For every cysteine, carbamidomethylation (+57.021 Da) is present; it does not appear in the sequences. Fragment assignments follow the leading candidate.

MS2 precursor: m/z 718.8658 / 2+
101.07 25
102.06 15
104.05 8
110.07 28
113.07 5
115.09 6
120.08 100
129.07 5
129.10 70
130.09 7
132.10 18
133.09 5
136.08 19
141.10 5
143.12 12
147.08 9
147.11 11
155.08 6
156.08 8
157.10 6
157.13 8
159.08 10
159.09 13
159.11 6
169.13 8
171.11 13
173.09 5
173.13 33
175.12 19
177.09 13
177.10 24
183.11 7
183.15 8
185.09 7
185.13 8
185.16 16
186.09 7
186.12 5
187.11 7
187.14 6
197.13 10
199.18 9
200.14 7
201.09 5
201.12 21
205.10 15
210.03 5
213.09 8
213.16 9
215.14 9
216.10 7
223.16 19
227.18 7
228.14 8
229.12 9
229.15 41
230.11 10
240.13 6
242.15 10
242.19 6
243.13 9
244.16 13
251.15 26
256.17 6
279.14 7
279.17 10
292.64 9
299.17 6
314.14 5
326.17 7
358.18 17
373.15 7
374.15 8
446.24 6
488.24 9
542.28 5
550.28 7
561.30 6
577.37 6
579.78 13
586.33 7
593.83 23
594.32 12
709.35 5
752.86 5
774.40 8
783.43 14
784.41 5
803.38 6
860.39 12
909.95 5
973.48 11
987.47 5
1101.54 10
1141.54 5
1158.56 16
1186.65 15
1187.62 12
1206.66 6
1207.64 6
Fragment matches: 132.10 y1 +L; 279.17 y2 +F; 242.19 b2 +KL; 803.38 b7; 860.39 b8 +G; 973.48 b9 +L; 1101.54 b10 +Q; 1158.56 b11 +G; 579.78 b11^2; 446.24 y4-H2O; 1141.54 b11-NH3; 101.07 imm(Q); 120.08 imm(F)
Hits:
1. KLADNCTGLQGFL	0.85
Chemical formula: C62H101N17O20S
Backbone bonds with an ion: 7 of 12
Observed mass: 1435.717 Da
Stretches of unproven order: K1-L2, A3-T7

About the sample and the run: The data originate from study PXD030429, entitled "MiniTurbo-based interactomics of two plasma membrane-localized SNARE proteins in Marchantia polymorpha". Species of origin: Marchantia polymorpha. Proteins were subjected to digestion with trypsin. Mass spectrometer Q Exactive, fragmentation HCD.